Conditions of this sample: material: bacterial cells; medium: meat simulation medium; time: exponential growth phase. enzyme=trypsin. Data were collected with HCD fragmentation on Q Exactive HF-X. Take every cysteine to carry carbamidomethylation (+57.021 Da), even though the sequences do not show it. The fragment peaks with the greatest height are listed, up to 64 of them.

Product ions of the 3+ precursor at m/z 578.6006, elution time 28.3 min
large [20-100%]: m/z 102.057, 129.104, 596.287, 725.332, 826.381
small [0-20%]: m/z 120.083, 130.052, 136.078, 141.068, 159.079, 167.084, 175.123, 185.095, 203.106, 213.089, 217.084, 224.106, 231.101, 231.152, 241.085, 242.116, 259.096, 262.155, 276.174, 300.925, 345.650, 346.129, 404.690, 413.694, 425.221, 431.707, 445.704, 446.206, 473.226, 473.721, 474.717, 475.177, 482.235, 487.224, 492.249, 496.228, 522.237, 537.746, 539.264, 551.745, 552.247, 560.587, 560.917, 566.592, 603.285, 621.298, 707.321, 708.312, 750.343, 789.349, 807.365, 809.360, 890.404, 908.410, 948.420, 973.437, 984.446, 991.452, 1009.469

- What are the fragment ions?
  175.12 [y1 +R] | 262.16 [y2 +S] | 425.22 [y3 +Y] | 539.26 [y4 +N] | 596.29 [y5 +G] | 725.33 [y6 +E] | 826.38 [y7 +T] | 413.69 [y7(2+)] | 984.45 [y9 +GT] | 276.17 [b2 +KF] | 492.25 [b4 +SE] | 621.30 [b5 +E] | 750.34 [b6 +E] | 807.37 [b7 +G] | 908.41 [b8 +T] | 1009.47 [b9 +T] | 522.24 [y4-17] | 707.32 [y6-18] | 708.31 [y6-17] | 809.36 [y7-17] | 404.69 [y7-18(2+)] | 603.29 [b5-18] | 789.35 [b7-18] | 890.40 [b8-18] | 445.70 [b8-18(2+)] | 991.45 [b9-18] | 496.23 [b9-18(2+)] | 141.07 [int GT-18] | 159.08 [int GT] | 185.10 [int TT-18] | 203.11 [int TT] | 213.09 [int TE-18] | 217.08 [int SE] | 231.10 [int TE] | 241.09 [int EE-18] | 259.10 [int EE] | 346.13 [int SEE] | 475.18 [int SEEE] | 102.06 [imm E] | 120.08 [imm F] | 136.08 [imm Y]

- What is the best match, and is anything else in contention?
  KFSEEEGTTEGNYSR
Confidence in the match: 99%

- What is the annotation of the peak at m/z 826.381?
  m/z: 826.381 | Ion: y7 | Description: the last 7 residues (TEGNYSR), charge 1+

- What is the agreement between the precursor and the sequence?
  m/z calculated: 578.5920. Resulting error: +14.9 ppm.

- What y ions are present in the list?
  y1, y2, y3, y4, y5, y6, y7 and y9.

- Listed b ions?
  b2, b4, b5, b6, b7, b8 and b9.